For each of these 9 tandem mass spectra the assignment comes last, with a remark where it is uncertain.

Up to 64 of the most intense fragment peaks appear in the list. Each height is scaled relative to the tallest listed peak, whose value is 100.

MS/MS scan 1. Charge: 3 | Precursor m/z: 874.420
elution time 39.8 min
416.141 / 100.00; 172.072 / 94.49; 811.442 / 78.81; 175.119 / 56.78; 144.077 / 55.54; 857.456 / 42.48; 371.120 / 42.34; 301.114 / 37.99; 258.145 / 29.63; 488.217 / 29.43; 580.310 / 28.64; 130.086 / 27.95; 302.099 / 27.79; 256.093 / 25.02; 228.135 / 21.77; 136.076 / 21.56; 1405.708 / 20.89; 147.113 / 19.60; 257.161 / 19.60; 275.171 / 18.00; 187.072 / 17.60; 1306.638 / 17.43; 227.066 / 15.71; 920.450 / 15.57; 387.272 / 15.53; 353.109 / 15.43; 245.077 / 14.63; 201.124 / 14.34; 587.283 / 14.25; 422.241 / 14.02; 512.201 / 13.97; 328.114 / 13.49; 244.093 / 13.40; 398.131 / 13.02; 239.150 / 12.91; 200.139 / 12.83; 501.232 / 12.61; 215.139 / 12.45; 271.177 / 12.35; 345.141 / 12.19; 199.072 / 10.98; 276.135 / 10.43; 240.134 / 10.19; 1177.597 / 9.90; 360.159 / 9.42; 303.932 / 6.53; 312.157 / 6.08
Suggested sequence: DGEDLPQDTELVETRPAGDGTFQK as its M+3 isotope
Confidence: fairly high
Modifications: none
Explained peaks:
mz,ion
301.114,int AGDG
258.145,y(2)-NH3
580.310,y(5)
130.086,y(1)-NH3
302.099,b(3)
1405.708,y(13)
147.113,y(1)
257.161,y(2)-H2O
275.171,y(2)
1306.638,y(12)
920.450,y(9)
422.241,y(3)
512.201,b(5)-H2O
244.093,int AGD
345.141,int QDT
1177.597,y(11)

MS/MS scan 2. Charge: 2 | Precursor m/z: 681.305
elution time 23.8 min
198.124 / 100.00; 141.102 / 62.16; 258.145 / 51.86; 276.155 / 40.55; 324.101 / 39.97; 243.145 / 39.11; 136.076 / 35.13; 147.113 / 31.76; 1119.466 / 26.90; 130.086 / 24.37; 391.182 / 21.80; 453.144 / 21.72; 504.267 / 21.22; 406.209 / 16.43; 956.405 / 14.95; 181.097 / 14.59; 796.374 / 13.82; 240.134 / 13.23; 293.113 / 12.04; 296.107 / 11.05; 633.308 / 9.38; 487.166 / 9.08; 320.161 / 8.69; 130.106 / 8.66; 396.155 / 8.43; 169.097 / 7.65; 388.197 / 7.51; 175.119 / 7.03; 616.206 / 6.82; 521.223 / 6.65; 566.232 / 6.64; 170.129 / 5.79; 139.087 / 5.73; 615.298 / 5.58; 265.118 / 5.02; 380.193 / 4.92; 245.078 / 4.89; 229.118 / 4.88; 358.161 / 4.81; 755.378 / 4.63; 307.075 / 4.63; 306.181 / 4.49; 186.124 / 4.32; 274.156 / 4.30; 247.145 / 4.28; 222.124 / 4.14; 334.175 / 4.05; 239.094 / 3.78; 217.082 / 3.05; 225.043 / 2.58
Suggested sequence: [Carbamidomethyl]-GKYC[Carbamidomethyl]YELDEK
Confidence: medium
Explained peaks:
mz,ion
258.145,y(2)-H2O
276.155,y(2)
324.101,int YC[Carbamidomethyl]
243.145,b(2)
136.076,Imm-Y
147.113,y(1)
1119.466,y(8)
130.086,y(1)-NH3
391.182,y(3)
453.144,int C[Carbamidomethyl]YE
504.267,y(4)
406.209,b(3)
956.405,y(7)
796.374,y(6)
293.113,int YE
296.107,int YC[Carbamidomethyl]-CO
633.308,y(5)
487.166,int YC[Carbamidomethyl]Y
388.197,b(3)-H2O
616.206,int YC[Carbamidomethyl]YE
521.223,int YELD
566.232,int C[Carbamidomethyl]YEL
615.298,y(5)-H2O
265.118,int YE-CO
245.078,int DE
229.118,int LD
358.161,int ELD
217.082,int DE-CO

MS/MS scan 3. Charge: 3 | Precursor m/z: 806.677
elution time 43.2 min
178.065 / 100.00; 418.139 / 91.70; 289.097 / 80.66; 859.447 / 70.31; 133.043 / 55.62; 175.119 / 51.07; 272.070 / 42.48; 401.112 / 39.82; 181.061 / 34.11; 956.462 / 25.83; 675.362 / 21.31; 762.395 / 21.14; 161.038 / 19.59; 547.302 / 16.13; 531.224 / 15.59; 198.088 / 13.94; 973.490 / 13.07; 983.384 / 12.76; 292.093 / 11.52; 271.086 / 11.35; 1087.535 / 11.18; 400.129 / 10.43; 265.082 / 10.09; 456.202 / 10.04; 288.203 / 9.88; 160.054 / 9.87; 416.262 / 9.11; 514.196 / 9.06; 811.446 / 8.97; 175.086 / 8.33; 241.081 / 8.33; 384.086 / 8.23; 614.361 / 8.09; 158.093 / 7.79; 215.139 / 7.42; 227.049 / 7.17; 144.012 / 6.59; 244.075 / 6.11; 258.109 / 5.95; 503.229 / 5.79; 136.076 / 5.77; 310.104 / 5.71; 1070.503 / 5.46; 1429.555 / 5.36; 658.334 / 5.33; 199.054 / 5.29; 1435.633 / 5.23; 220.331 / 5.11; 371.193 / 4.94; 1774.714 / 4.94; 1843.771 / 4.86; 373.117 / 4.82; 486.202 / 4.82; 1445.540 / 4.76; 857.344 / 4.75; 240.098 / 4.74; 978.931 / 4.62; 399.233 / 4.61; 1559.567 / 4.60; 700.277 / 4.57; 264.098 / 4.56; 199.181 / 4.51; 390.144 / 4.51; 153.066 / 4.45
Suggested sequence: C[Carbamidomethyl]QEILSVDC[Carbamidomethyl]STNNPSQMQLR plus a calcium ion in place of two protons (+37.947 Da), site not determined
Confidence: fairly high
Explained peaks:
mz,ion
418.139,b(3)
289.097,b(2)
859.447,y(7)
133.043,a(1)
175.119,y(1)
272.070,b(2)-NH3
401.112,b(3)-NH3
956.462,y(8)-NH3
675.362,y(5)
762.395,y(6)
547.302,y(4)
531.224,b(4)
973.490,y(8)
983.384,b(8)
271.086,b(2)-H2O
1087.535,y(9)
400.129,b(3)-H2O
288.203,y(2)
416.262,y(3)
514.196,b(4)-NH3
158.093,y(1)-NH3
258.109,int QE
503.229,a(4)
1070.503,y(9)-NH3
658.334,y(5)-NH3
1435.633,y(12)
371.193,int QEI
1774.714,y(15)
1445.540,b(12)
240.098,int QE-H2O
399.233,y(3)-NH3
1559.567,b(13)
390.144,a(3)

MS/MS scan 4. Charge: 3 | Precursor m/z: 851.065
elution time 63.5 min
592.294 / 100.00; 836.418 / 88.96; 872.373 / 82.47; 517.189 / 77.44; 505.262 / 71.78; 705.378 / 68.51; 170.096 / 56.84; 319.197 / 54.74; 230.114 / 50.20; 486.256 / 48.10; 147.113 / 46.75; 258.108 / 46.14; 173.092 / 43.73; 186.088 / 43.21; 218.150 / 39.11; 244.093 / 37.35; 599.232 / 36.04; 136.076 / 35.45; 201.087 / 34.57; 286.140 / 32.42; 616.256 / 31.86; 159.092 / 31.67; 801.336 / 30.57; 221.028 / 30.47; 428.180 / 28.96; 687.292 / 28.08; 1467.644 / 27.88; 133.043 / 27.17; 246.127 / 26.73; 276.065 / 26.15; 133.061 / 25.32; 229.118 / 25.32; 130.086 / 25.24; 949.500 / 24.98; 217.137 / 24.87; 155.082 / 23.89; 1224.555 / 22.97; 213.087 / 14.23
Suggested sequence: [Carbamidomethyl]-AEGSDVANAVLDGADC[Carbamidomethyl]IMLSGETAK
Confidence: low
Could also be: AEGSD[Carbamidomethyl]VANAVLDGADC[Carbamidomethyl]IMLSGETAK [very low]; AE[Carbamidomethyl]GSDVANAVLDGADC[Carbamidomethyl]IMLSGETAK [very low]
The fragments leave the site open.
Explained peaks for the first candidate:
mz,ion
592.294,y(6)
836.418,y(8)
872.373,b(9)
517.189,b(5)
505.262,y(5)
705.378,y(7)
319.197,y(3)
230.114,a(2)
147.113,y(1)
258.108,b(2)
173.092,int TA
186.088,int AN
218.150,y(2)
244.093,int DGA
286.140,int DVA
616.256,b(6)
801.336,b(8)
687.292,b(7)
1467.644,y(14)
133.043,Imm-C(cam)
276.065,int DC[Carbamidomethyl]
229.118,int LD
130.086,y(1)-NH3
949.500,y(9)
155.082,int TA-H2O
1224.555,y(11)

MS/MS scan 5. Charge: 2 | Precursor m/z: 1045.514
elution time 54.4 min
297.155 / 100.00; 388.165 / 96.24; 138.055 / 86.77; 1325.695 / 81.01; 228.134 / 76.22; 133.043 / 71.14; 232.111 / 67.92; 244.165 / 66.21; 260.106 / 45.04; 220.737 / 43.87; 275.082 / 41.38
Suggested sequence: INC[Carbamidomethyl]VYDPLGTINEEDLPK
Confidence: low
Explained peaks:
mz,ion
388.165,b(3)
1325.695,y(12)
228.134,b(2)
133.043,Imm-C(cam)
232.111,int C[Carbamidomethyl]V-CO
244.165,y(2)
260.106,int C[Carbamidomethyl]V
275.082,int NC[Carbamidomethyl]

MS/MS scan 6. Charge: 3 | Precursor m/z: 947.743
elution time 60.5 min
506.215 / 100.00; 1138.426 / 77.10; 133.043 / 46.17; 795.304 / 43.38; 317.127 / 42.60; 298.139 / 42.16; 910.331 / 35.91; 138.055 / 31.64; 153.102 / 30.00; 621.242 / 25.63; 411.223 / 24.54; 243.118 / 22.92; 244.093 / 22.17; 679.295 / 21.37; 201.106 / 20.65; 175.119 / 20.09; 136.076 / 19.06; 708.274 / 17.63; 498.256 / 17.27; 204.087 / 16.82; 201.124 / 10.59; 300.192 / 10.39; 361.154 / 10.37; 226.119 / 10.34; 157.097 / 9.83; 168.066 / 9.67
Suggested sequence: GVC[Carbamidomethyl]ISPEAIVTADGADFPMDSSN[Deamidated]GNC[Carbamidomethyl]R
Confidence: fairly high
Modifications: carbamidomethylation on C3, deamidation on N23 and carbamidomethylation on C26
Explained peaks:
mz,ion
506.215,y(4)
1138.426,y(10)
133.043,Imm-C(cam)
795.304,y(7)
317.127,b(3)
298.139,int PEA
910.331,y(8)
621.242,y(5)
411.223,int PEAI
244.093,int ADG
175.119,y(1)
708.274,y(6)
201.124,int IS
361.154,int C[Carbamidomethyl]IS
157.097,b(2)

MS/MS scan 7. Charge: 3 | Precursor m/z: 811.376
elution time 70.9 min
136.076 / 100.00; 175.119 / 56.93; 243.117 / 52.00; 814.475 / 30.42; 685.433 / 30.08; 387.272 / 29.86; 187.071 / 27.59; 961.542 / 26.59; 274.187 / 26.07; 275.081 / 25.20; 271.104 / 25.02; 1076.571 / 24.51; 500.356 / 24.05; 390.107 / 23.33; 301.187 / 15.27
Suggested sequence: NC[Carbamidomethyl]DLFEEVGEYDFQ[Deamidated]NALIVR
Confidence: fairly high
Modifications: carbamidomethylation on C2 and deamidation on Q14
Explained peaks:
mz,ion
136.076,Imm-Y
175.119,y(1)
814.475,y(7)
685.433,y(6)
387.272,y(3)
187.071,int GE
961.542,y(8)
274.187,y(2)
275.081,b(2)
1076.571,y(9)
500.356,y(4)
390.107,b(3)

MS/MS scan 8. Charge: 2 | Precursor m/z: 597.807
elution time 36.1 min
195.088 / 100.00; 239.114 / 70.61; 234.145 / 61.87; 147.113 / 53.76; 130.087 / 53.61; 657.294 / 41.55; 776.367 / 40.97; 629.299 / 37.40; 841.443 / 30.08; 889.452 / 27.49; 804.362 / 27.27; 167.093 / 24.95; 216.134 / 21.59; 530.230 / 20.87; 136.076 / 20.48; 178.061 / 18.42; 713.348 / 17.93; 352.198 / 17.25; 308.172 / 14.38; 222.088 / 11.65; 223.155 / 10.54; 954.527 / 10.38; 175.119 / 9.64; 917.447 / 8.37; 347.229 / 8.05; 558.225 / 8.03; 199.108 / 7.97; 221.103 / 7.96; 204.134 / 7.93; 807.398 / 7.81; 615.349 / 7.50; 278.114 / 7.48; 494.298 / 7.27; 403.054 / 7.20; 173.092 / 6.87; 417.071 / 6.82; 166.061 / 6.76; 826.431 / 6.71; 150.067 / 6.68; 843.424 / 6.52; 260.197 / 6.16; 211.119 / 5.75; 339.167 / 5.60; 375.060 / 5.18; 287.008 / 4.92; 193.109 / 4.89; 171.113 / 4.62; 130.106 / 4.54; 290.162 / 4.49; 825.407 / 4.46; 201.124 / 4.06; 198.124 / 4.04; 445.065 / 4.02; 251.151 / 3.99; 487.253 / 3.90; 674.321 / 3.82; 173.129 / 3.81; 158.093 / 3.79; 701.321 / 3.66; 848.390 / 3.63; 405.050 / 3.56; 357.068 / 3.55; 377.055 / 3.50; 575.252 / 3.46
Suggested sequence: THIPEVFLSK + an aluminium ion in place of three protons (+23.958 Da) (site open)
Confidence: fairly high
Explained peaks:
mz,ion
239.114,b(2)
234.145,y(2)
147.113,y(1)
130.087,y(1)-NH3
216.134,y(2)-H2O
352.198,b(3)
347.229,y(3)
221.103,b(2)-H2O
494.298,y(4)
843.424,y(7)
211.119,a(2)
825.407,y(7)-H2O
701.321,b(6)
848.390,b(7)

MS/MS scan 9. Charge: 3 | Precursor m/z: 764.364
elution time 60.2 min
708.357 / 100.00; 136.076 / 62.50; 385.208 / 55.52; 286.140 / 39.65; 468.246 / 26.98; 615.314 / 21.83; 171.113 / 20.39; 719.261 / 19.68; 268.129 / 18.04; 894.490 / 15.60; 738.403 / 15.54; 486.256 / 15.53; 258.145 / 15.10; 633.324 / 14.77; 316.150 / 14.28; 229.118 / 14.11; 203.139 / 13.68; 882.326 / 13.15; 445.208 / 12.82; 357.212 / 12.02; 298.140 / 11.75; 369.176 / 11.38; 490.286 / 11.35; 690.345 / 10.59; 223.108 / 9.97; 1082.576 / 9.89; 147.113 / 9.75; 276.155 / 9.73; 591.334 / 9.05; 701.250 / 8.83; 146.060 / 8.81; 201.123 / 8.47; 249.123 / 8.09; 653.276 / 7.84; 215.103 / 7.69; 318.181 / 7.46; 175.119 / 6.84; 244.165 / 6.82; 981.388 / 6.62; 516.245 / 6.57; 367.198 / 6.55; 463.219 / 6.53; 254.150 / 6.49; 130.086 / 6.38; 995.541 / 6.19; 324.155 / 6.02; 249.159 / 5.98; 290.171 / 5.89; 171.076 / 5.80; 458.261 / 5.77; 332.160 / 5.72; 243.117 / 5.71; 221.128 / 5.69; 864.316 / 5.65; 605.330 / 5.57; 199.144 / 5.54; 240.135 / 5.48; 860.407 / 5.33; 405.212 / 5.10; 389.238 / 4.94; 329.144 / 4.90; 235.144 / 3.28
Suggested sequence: W[Dioxidation]GDAGAEYVVESTGVFTTLEK
Confidence: medium
Explained peaks:
mz,ion
136.076,Imm-Y
719.261,b(7)
894.490,y(8)
738.403,y(6)
258.145,y(2)-H2O
316.150,int VES
882.326,b(8)
298.140,int VES-H2O
490.286,y(4)
1082.576,y(10)
147.113,y(1)
276.155,y(2)
591.334,y(5)
701.250,b(7)-H2O
981.388,b(9)
463.219,int AEYV
130.086,y(1)-NH3
995.541,y(9)
864.316,b(8)-H2O
405.212,int TGVF
389.238,y(3)
329.144,int AGAE

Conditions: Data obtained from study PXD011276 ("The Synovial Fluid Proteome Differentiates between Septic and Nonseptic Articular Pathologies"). Species of origin: Equus caballus. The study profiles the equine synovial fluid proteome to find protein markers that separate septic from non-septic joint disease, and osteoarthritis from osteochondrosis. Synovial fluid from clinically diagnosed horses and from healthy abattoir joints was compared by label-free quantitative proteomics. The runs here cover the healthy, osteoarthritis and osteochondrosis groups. Peptides were produced with trypsin as the protease. Recorded on Q Exactive.